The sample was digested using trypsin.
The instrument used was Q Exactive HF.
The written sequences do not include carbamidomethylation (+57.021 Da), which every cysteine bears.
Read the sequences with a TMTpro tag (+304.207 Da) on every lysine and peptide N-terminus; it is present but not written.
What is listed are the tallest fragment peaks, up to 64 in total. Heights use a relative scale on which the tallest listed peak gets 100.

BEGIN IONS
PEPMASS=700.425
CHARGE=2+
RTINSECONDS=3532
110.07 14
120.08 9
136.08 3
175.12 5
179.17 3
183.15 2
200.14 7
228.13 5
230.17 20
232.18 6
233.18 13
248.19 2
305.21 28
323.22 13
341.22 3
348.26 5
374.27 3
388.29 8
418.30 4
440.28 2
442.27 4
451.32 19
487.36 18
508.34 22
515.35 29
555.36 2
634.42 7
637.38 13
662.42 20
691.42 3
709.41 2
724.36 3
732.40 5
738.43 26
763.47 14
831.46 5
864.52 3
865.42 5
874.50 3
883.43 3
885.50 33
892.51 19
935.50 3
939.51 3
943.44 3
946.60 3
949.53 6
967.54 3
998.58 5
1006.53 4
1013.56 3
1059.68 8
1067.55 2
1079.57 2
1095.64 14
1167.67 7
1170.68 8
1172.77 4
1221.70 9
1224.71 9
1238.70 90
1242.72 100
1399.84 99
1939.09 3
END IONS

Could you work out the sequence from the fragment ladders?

The 2+ precursor at m/z 700.425 corresponds to a neutral mass of 1398.835 Da.

Series: y; read from: C-terminus; start: water plus a proton (19.018):
y1 451.32: +432.30 = K(+304.21)
y2 508.34: +57.02 = G
y3 637.38: +129.04 = E
y4 738.43: +101.05 = T
y5 885.50: +147.07 = F
y6 998.58: +113.08 = L/I
MH+ - last y ion: 401.26 = P with the terminal +304.21

Series: b; read from: N-terminus; start: a proton (1.007):
b2 515.35: +514.34 = possibly L/I + P, after taking off the terminal +304.21 (order not shown)
b3 662.42: +147.07 = F
b4 763.47: +101.05 = T
b5 892.51: +129.04 = E
b6 949.53: +57.02 = G
Subtract the last b ion from the whole peptide (MH+, less water): 432.30 = K(+304.21)

The match is PIFTEGK (calculated mass 1398.837 Da). The steps do not tell L from I, so the letters chosen there are not shown by the ladders.

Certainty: very strong
Peak labels: 451.32 -> y_1 +K | 508.34 -> y_2 +G | 637.38 -> y_3 +E | 738.43 -> y_4 +T | 885.50 -> y_5 +F | 998.58 -> y_6 +I | 515.35 -> b_2 +PI | 662.42 -> b_3 +F | 763.47 -> b_4 +T | 892.51 -> b_5 +E | 949.53 -> b_6 +G | 874.50 -> b_5-H2O | 374.27 -> a_1 | 487.36 -> a_2 | 634.42 -> a_3 | 864.52 -> a_5 | 691.42 -> precursor-H2O++ | 1399.84 -> precursor | 120.08 -> immonium F | 305.21 -> whole tag